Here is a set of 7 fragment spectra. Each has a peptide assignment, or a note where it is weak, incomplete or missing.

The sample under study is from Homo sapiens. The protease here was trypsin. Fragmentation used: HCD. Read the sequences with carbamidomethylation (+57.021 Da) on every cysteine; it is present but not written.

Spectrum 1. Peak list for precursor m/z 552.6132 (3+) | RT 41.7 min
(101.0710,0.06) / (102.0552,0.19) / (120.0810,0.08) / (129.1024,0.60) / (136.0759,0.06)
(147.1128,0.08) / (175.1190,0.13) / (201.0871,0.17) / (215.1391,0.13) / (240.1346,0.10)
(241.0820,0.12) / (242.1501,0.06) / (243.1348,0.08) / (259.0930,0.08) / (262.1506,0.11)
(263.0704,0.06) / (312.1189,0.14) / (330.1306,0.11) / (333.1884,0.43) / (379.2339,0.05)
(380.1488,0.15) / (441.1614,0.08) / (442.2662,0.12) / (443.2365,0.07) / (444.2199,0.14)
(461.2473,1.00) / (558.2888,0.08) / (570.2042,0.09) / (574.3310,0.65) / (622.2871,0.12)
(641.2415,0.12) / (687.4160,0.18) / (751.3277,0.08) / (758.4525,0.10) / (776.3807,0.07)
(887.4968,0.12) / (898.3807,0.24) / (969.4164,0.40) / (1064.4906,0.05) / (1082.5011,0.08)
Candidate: [-17.0265]-QEAEEAKEALLQASR
Match probability: 99%
Share of listed intensity explained: 75% | Taxon: Homo sapiens | Order not fixed by the main ion series: Q1-E2
Marked peaks:
m/z 101.0710: immonium Q
m/z 102.0552: immonium E
m/z 175.1190: y1
m/z 201.0871: int(EA)
m/z 241.0820: b2
m/z 242.1501: int(LQ)
m/z 259.0930: int(EE)
m/z 262.1506: y2
m/z 312.1189: b3
m/z 330.1306: int(EAE)
m/z 333.1884: y3
m/z 441.1614: b4
m/z 442.2662: int(KEAL)
m/z 443.2365: y4-H2O
m/z 444.2199: y4-NH3
m/z 461.2473: y4
m/z 570.2042: b5
m/z 574.3310: y5
m/z 641.2415: b6
m/z 687.4160: y6
m/z 751.3277: b7-H2O
m/z 758.4525: y7
m/z 887.4968: y8
m/z 898.3807: b8
m/z 969.4164: b9
m/z 1064.4906: b10-H2O
m/z 1082.5011: b10

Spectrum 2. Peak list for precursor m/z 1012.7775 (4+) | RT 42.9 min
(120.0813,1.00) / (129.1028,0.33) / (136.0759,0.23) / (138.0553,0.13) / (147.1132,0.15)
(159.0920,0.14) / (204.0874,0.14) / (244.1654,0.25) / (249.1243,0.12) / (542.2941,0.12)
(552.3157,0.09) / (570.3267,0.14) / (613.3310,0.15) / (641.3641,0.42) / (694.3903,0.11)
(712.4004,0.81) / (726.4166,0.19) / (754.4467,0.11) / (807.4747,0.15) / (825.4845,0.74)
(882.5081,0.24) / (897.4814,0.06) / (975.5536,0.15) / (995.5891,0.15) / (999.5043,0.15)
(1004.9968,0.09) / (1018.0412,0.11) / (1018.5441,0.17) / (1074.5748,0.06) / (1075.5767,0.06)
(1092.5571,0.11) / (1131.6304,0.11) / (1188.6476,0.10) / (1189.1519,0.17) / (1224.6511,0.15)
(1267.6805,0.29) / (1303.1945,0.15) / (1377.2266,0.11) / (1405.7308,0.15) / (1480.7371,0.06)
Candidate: ESM[+15.9949]LKTTLTAFGFASADLIEIGLEGKGFEPTLEALFGK
Match probability: 60%
Marked peaks:
m/z 120.0813: immonium F
m/z 129.1028: y1-H2O
m/z 147.1132: y1
m/z 975.5536: y9
m/z 1018.0412: y19 2+
m/z 1018.5441: y19 2+ 13C
m/z 1074.5748: y20 2+
m/z 1092.5571: b10
m/z 1188.6476: y22 2+
m/z 1189.1519: y22 2+ 13C
m/z 1267.6805: y24 2+
m/z 1303.1945: y25 2+

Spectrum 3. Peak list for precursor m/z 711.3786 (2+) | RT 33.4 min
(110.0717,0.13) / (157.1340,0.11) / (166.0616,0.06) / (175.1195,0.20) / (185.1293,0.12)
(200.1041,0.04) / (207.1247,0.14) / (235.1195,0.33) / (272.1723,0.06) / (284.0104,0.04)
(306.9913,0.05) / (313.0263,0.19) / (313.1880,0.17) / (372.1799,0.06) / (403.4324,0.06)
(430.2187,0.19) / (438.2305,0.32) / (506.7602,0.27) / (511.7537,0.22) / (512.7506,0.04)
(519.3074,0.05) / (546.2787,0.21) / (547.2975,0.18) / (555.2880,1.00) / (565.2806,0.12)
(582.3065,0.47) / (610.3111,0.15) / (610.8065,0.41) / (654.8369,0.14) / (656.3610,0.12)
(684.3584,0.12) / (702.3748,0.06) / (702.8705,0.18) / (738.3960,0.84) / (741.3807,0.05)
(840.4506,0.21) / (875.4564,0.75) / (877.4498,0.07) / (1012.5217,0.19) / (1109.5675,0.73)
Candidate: IAQPHHGVPYFR
Match probability: 99%
Share of listed intensity explained: 85% | Taxon: Homo sapiens | Order not fixed by the main ion series: P9-F11
Marked peaks:
m/z 110.0717: immonium H
m/z 157.1340: a2
m/z 175.1195: y1
m/z 185.1293: b2
m/z 200.1041: int(AQ)
m/z 207.1247: int(PH-CO)
m/z 235.1195: int(PH)
m/z 313.1880: b3
m/z 372.1799: int(PHH)
m/z 438.2305: y7 2+
m/z 506.7602: y8 2+
m/z 519.3074: a5
m/z 547.2975: b5
m/z 555.2880: y9 2+
m/z 565.2806: y4-NH3
m/z 582.3065: y4
m/z 610.8065: y10-NH3 2+
m/z 654.8369: y11 2+
m/z 656.3610: a6
m/z 684.3584: b6
m/z 702.3748: precursor-H2O 2+
m/z 702.8705: precursor-NH3 2+
m/z 738.3960: y6
m/z 741.3807: b7
m/z 840.4506: b8
m/z 875.4564: y7
m/z 1012.5217: y8
m/z 1109.5675: y9

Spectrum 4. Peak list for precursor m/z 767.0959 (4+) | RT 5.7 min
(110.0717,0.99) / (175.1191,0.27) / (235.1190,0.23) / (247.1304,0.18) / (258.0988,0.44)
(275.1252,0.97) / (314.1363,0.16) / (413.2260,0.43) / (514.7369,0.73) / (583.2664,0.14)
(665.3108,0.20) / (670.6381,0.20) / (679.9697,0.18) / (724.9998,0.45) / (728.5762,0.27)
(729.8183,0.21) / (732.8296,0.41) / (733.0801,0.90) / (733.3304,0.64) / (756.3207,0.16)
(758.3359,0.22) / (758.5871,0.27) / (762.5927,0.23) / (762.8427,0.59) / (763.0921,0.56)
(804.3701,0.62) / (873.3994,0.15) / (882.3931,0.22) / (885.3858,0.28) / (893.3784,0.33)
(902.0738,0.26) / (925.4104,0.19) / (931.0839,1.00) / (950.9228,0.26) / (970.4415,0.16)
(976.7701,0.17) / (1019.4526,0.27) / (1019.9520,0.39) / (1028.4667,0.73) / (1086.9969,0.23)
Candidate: HHSHEQHPHGHHPHAHHPHEHDTHR
Match probability: 99%
Share of listed intensity explained: 85% | Taxon: Homo sapiens | Order not fixed by the main ion series: H4-Q6, P8-H12, P13-A15, P18-E20, H21-D22, T23-H24
Marked peaks:
m/z 110.0717: immonium H
m/z 175.1191: y1
m/z 235.1190: int(HP)
m/z 247.1304: a2
m/z 275.1252: b2
m/z 413.2260: y3
m/z 514.7369: y8 2+
m/z 583.2664: y9 2+
m/z 665.3108: y5
m/z 679.9697: b17 3+
m/z 724.9998: y18 3+
m/z 729.8183: b12 2+
m/z 732.8296: y24 4+
m/z 733.0801: y24 4+ 13C
m/z 733.3304: y24 4+ 13C2
m/z 756.3207: b6
m/z 762.5927: precursor-H2O 4+
m/z 762.8427: precursor-NH3 4+
m/z 763.0921: precursor-NH3 4+ 13C
m/z 804.3701: y13 2+
m/z 882.3931: b15 2+
m/z 893.3784: b7
m/z 902.0738: y22 3+
m/z 931.0839: y23 3+
m/z 950.9228: b16 2+
m/z 976.7701: y24 3+
m/z 1019.4526: b17 2+
m/z 1019.9520: b17 2+ 13C
m/z 1028.4667: y8
m/z 1086.9969: y18 2+

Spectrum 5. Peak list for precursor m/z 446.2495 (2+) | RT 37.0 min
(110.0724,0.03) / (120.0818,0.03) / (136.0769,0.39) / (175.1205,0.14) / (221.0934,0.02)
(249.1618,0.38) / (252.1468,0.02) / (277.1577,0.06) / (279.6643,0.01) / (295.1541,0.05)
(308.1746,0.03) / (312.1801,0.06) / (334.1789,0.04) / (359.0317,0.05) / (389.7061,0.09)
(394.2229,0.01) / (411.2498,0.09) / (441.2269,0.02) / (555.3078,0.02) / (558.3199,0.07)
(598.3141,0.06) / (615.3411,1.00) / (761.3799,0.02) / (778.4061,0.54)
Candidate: IYGFVHR
Match probability: 99%
Share of listed intensity explained: 97% | Taxon: Homo sapiens | Order not fixed by the main ion series: none
Marked peaks:
m/z 110.0724: immonium H
m/z 120.0818: immonium F
m/z 136.0769: immonium Y
m/z 175.1205: y1
m/z 221.0934: int(YG)
m/z 249.1618: a2
m/z 277.1577: b2
m/z 279.6643: y4 2+
m/z 295.1541: y2-NH3
m/z 308.1746: y5 2+
m/z 312.1801: y2
m/z 334.1789: b3
m/z 389.7061: y6 2+
m/z 394.2229: y3-NH3
m/z 411.2498: y3
m/z 441.2269: int(GFVH)
m/z 558.3199: y4
m/z 598.3141: y5-NH3
m/z 615.3411: y5
m/z 761.3799: y6-NH3
m/z 778.4061: y6

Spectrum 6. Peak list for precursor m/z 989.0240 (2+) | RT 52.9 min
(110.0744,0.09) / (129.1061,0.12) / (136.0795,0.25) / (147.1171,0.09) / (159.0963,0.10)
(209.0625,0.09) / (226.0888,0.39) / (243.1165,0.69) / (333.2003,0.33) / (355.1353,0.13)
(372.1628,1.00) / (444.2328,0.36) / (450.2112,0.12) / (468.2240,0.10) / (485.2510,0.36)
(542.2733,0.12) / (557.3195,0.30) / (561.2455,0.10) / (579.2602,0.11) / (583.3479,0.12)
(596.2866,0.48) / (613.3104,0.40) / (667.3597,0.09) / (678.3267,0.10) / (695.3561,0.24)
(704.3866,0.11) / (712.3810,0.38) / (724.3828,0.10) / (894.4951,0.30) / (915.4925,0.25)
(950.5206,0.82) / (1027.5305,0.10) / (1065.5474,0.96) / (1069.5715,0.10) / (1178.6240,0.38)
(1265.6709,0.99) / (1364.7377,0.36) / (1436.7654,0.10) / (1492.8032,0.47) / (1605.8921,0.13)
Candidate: NKELGAVSLDGYFHLWK
Match probability: 60%
Could also be: AGLRGPPGPPGPRGPPGEPGR via the M+1 peak 10%
The fragments do not clearly separate these candidates.
Marked peaks under the best match:
m/z 894.4951: b9-H2O
m/z 1027.5305: b10

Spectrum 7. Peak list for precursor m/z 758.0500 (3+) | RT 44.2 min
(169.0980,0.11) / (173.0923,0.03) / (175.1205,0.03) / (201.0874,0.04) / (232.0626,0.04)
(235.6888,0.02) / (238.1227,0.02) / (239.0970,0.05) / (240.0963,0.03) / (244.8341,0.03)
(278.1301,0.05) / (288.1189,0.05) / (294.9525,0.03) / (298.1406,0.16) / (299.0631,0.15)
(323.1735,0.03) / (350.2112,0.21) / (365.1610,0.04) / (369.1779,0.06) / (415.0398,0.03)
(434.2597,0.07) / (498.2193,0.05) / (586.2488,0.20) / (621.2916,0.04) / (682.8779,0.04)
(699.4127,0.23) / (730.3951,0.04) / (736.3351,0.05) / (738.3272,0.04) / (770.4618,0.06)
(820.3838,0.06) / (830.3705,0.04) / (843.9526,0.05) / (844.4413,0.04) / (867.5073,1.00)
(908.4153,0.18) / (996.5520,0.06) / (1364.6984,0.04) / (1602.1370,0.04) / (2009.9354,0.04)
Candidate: TADPGGSPGPAPAEAEPAPVQSLR
Match probability: 90%
Share of listed intensity explained: 74% | Taxon: Homo sapiens | Order not fixed by the main ion series: T1-A2, P4-S7, P8-A11, P12-A15, P19-L23
Marked peaks:
m/z 169.0980: int(PA)
m/z 173.0923: b2
m/z 175.1205: y1
m/z 201.0874: int(AE)
m/z 288.1189: b3
m/z 298.1406: int(PAE)
m/z 323.1735: int(PGPA)
m/z 350.2112: y6 2+
m/z 369.1779: int(APAE)
m/z 434.2597: y8 2+
m/z 498.2193: int(PAEAE)
m/z 586.2488: b7
m/z 699.4127: y6
m/z 770.4618: y7
m/z 843.9526: y17 2+
m/z 867.5073: y8
m/z 908.4153: b11
m/z 996.5520: y9
m/z 1364.6984: y13